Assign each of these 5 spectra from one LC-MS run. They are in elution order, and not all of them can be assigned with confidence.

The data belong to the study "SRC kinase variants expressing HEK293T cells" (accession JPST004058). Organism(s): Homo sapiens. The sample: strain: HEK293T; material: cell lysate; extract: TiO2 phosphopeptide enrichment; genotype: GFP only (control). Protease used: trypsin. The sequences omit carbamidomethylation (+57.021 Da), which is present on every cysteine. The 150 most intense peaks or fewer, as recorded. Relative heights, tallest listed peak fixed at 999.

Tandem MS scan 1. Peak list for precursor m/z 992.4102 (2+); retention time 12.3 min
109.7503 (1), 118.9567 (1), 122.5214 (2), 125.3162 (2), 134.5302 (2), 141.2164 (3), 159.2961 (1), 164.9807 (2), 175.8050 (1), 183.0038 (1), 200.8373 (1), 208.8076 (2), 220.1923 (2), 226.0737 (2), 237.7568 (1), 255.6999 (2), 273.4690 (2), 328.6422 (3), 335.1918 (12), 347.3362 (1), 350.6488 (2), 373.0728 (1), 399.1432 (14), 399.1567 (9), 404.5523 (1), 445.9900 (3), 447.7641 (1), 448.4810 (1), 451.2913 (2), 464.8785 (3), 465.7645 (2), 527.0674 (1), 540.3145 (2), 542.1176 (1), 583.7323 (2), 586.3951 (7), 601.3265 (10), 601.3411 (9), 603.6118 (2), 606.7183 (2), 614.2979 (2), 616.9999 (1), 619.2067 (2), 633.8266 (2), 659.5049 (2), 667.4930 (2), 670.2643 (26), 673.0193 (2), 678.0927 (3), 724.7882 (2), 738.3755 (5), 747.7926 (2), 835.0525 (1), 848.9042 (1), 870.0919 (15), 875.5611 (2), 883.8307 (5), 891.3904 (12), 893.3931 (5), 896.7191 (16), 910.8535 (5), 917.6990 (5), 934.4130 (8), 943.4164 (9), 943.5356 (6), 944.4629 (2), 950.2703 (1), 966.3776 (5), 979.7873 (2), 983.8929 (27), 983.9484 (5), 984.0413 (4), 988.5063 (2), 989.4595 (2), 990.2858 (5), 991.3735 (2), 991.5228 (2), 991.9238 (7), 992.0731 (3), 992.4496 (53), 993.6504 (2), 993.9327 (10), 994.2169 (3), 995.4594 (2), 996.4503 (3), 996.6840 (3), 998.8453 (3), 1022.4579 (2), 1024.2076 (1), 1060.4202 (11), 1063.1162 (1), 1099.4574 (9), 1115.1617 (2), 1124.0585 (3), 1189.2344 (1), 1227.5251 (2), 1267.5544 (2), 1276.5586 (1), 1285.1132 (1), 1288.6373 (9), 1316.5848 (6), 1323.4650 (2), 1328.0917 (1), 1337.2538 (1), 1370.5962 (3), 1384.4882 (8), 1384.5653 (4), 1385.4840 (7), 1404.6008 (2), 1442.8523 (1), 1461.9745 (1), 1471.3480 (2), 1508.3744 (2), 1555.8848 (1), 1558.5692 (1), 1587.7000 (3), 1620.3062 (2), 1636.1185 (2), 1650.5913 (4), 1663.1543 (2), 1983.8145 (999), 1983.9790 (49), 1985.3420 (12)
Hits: {"THCVGDSQSSASS(ph)PPATSK": 0.25, "THCVGDSQSSAS(ph)SPPATSK": 0.10, "THCVGDS(ph)QSSASSPPATSK": 0.05, "THCVGDSQSS(ph)ASSPPATSK": 0.05}
The site of the modification is ambiguous.
Neutral mass: 1982.806 Da
Interpreted peaks, taking the likeliest candidate:
y3: 335.1918
b3: 399.1432
b6: 670.2643
b18-NH3²⁺: 910.8535
precursor-H3PO4²⁺: 943.4164
precursor-NH3²⁺: 983.8929
y11: 1099.4574
y12: 1227.5251
b13: 1384.4882
b13 isotope: 1385.4840
precursor: 1983.8145

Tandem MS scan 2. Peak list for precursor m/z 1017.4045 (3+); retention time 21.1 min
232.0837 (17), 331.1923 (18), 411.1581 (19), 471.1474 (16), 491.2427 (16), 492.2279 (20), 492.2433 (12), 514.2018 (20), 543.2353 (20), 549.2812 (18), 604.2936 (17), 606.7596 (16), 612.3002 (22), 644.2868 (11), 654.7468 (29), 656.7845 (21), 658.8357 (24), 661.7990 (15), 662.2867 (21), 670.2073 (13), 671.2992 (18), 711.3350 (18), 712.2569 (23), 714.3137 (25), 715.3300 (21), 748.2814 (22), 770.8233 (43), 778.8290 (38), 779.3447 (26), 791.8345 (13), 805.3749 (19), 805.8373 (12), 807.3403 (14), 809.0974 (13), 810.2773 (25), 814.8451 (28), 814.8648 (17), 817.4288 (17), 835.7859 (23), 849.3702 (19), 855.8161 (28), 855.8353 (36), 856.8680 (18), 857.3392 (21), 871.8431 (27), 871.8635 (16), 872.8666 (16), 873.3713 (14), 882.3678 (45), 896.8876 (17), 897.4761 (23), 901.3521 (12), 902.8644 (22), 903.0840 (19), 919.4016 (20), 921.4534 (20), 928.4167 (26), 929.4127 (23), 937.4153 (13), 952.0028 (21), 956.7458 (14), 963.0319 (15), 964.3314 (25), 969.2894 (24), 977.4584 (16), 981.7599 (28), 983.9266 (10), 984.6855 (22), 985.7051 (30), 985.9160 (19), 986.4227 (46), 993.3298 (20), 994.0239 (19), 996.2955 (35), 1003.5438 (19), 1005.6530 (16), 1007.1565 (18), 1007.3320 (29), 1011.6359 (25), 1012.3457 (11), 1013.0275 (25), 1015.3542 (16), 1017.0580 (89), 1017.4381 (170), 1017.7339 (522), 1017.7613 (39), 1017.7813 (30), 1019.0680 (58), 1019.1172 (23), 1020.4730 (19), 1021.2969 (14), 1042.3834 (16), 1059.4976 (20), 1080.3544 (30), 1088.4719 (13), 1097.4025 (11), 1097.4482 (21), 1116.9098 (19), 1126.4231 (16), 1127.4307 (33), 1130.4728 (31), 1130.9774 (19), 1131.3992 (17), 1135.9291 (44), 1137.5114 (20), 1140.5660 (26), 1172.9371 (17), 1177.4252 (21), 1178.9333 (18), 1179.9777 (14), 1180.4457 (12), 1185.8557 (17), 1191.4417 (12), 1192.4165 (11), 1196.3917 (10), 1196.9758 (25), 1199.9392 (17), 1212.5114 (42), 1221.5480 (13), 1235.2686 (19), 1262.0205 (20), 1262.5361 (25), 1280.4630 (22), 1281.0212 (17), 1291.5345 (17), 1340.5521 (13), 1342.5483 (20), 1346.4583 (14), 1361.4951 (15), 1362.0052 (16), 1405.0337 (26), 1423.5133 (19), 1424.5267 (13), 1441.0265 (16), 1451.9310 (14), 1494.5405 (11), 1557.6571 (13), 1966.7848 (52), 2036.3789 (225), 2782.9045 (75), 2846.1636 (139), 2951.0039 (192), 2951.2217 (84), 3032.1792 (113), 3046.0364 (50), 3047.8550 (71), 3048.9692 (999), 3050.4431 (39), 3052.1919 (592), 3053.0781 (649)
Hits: {"ASHPTAESSSEQGASEADIDSDSGY(ph)CSPK": 0.50, "ASHPTAESSSEQGASEADIDSDSGYCS(ph)PK": 0.35}
The site of the modification is ambiguous.
Neutral mass: 3049.192 Da
Interpreted peaks, taking the likeliest candidate:
y3: 331.1923
b12²⁺: 606.7596
y11²⁺: 654.7468
b14-NH3²⁺: 662.2867
y12²⁺: 712.2569
b15²⁺: 714.3137
b16²⁺: 778.8290
b17-NH3²⁺: 805.8373
y15²⁺: 855.8161
b18²⁺: 871.8431
b19-H2O²⁺: 919.4016
b19²⁺: 928.4167
b10-H2O: 937.4153
b20²⁺: 985.9160
y8: 993.3298
y9: 1080.3544
y21-H2O²⁺: 1126.4231
b23²⁺: 1130.4728
b23²⁺ isotope: 1130.9774
y22²⁺: 1178.9333
b12: 1212.5114
b25²⁺: 1280.4630
b14: 1340.5521
y12: 1423.5133
y12 isotope: 1424.5267
y13: 1494.5405

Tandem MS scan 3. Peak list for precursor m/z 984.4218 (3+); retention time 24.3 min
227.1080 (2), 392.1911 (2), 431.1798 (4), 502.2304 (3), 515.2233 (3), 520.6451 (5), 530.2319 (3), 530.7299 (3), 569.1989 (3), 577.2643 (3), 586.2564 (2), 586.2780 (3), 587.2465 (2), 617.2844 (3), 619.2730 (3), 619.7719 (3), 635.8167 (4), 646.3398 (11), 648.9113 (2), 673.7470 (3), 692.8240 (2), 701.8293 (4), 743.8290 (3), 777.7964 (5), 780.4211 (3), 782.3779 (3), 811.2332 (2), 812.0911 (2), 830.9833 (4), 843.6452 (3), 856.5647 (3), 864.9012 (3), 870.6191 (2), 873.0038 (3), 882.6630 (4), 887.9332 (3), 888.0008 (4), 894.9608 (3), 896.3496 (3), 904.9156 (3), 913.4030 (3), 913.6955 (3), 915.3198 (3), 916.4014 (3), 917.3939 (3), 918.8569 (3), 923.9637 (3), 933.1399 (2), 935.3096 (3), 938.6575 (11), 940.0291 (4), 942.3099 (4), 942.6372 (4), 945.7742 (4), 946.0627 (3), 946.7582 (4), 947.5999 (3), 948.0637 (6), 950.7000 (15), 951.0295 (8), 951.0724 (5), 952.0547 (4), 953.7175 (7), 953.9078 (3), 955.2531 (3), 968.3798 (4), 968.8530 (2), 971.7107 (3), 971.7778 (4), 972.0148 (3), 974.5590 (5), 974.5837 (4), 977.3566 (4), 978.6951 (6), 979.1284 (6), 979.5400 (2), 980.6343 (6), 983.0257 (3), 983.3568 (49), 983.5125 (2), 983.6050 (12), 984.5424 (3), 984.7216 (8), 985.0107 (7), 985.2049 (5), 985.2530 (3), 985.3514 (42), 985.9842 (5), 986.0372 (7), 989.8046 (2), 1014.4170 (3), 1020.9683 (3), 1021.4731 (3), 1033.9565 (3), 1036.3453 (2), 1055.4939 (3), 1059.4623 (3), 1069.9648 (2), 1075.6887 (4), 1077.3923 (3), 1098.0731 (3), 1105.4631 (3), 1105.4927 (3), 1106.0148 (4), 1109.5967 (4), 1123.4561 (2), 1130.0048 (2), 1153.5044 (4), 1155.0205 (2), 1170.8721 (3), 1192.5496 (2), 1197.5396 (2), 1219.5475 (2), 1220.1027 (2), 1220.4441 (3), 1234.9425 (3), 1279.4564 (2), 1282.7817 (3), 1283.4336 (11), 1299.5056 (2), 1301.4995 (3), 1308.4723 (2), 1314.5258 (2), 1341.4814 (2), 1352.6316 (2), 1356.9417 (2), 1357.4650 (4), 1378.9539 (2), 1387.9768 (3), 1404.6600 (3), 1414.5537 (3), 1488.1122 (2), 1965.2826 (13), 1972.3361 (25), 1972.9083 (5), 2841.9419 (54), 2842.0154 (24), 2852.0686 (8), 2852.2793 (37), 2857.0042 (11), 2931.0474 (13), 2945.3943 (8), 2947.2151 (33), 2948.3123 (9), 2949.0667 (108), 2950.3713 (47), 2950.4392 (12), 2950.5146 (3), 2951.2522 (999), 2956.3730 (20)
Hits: {"RGEGDAPFS(ph)EPGTTSTQRPSS(ph)PETATK": 0.15, "RGEGDAPFSEPGTTS(ph)TQRPSS(ph)PETATK": 0.05, "RGEGDAPFSEPGTTSTQRPS(ph)S(ph)PETATK": 0.05}
The site of the modification is ambiguous.
Neutral mass: 2950.244 Da
Interpreted peaks, taking the likeliest candidate:
b5: 515.2233
y10²⁺: 577.2643
b6: 586.2564
y6: 646.3398
y16²⁺: 864.9012
y17-NH3²⁺: 904.9156
y17²⁺: 913.4030
b20-H3PO4²⁺: 1020.9683
b20-H3PO4²⁺ isotope: 1021.4731
b20²⁺: 1069.9648
y10: 1153.5044
precursor: 2951.2522

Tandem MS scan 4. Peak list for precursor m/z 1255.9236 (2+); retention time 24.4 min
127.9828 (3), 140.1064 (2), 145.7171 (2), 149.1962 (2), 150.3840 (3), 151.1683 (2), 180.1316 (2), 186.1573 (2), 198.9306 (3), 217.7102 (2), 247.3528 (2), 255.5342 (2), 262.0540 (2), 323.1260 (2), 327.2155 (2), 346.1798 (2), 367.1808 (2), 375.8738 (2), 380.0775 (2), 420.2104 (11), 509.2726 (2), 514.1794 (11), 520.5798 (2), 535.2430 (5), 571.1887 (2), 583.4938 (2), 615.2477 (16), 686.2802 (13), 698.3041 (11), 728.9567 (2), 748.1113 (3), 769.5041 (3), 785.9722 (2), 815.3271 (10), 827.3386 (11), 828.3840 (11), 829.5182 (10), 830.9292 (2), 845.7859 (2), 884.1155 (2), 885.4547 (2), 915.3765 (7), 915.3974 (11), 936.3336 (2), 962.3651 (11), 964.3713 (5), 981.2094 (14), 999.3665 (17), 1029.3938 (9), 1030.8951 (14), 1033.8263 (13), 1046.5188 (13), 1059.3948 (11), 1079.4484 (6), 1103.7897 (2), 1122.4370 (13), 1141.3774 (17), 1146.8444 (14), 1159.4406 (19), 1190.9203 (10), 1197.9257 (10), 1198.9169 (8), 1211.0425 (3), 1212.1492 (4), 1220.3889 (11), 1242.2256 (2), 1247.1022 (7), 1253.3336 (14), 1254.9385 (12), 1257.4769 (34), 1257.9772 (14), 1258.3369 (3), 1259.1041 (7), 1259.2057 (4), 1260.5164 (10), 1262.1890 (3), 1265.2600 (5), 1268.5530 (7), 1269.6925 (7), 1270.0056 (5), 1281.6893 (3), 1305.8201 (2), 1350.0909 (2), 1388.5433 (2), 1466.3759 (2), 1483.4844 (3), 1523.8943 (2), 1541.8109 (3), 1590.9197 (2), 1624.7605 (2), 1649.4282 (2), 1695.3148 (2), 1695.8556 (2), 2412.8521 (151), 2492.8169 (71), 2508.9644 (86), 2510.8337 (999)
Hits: {"ETWDTAEEDS(ph)GTDS(ph)EYDESGK": 0.20, "ETWDTAEEDS(ph)GT(ph)DSEYDESGK": 0.10, "ETWDTAEEDSGT(ph)DS(ph)EYDESGK": 0.10}
The site of the modification is ambiguous.
Neutral mass: 2509.833 Da
Interpreted peaks, taking the likeliest candidate:
y4: 420.2104
y5: 535.2430
b5-H2O: 615.2477
b6-H2O: 686.2802
y6: 698.3041
b7-H2O: 815.3271
y7: 827.3386
b8: 962.3651
b9-H2O: 1059.3948
precursor: 2510.8337

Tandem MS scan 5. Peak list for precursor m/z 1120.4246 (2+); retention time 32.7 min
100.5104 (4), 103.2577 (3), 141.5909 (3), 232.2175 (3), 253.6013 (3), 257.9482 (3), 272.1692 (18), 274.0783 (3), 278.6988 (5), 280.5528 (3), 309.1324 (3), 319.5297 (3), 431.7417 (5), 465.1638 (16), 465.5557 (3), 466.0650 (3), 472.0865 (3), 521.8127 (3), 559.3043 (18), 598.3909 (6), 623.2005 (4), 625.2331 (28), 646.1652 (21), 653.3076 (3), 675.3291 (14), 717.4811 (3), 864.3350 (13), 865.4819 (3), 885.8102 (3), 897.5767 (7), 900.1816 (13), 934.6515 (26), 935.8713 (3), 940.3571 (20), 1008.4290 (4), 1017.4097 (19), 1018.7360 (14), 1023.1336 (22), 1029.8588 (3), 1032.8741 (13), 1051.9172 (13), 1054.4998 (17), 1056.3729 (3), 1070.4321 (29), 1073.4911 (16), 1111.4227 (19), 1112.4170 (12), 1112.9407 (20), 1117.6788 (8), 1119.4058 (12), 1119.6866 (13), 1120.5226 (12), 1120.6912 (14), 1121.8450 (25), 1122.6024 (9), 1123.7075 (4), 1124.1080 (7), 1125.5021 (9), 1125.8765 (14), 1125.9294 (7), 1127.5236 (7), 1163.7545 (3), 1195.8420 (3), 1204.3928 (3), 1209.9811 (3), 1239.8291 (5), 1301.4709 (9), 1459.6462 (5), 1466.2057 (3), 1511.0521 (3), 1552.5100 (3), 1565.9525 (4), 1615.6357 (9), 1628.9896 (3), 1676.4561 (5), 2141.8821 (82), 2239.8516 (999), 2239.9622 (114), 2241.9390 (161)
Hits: {"GMGDTYSEVSENSES(ph)WEPR": 0.25, "GMGDTYSEVSENS(ph)ESWEPR": 0.20, "GMGDTYSEVS(ph)ENSESWEPR": 0.10}
The site of the modification is ambiguous.
Neutral mass: 2238.835 Da
Interpreted peaks, taking the likeliest candidate:
y2: 272.1692
b6: 625.2331
b9: 940.3571
y17-H2O²⁺: 1017.4097
precursor-H2O²⁺: 1111.4227
y13: 1615.6357
precursor: 2239.8516